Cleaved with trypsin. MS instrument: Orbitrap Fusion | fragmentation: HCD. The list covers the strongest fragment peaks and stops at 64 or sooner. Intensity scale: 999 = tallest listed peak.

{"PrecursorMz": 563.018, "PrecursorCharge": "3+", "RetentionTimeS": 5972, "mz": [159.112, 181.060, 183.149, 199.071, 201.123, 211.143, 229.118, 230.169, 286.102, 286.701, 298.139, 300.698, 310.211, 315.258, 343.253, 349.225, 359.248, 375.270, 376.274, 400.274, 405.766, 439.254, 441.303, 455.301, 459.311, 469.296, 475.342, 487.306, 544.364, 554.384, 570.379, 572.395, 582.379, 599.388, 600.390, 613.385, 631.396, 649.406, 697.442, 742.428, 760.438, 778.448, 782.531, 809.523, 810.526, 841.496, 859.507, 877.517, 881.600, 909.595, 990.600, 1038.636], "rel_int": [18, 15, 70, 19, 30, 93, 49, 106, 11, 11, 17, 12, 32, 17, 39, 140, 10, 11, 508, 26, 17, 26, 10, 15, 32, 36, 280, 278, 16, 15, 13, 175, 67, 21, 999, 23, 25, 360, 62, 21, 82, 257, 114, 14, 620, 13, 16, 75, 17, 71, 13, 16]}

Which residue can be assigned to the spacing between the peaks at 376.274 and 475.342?
The peaks are 99.068 apart, matching valine (V) with residue mass 99.068.

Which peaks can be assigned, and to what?
376.27 [y1 +K(tmt)] | 475.34 [y2 +V] | 649.41 [y4 +SS] | 778.45 [y5 +E] | 877.52 [y6 +V] | 990.60 [y7 +L] | 343.25 [b1 +(tmt)-I] | 400.27 [b2 +G] | 487.31 [b3 +S] | 600.39 [b4 +I] | 697.44 [b5 +P] | 810.53 [b6 +L] | 909.60 [b7 +V] | 1038.64 [b8 +E] | 359.25 [y1-NH3] | 544.36 [y3-H2O] | 631.40 [y4-H2O] | 760.44 [y5-H2O] | 859.51 [y6-H2O] | 469.30 [b3-H2O] | 582.38 [b4-H2O] | 315.26 [a1] | 459.31 [a3] | 572.40 [a4] | 782.53 [a6] | 881.60 [a7] | 183.15 [IP-CO internal] | 201.12 [SI internal] | 211.14 [IP internal] | 229.12 [VE internal] | 310.21 [PLV internal] | 439.25 [PLVE internal] | 230.17 [whole tag]

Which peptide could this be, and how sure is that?
- (tmt)-IGSIPLVESSVK(tmt) - 0.99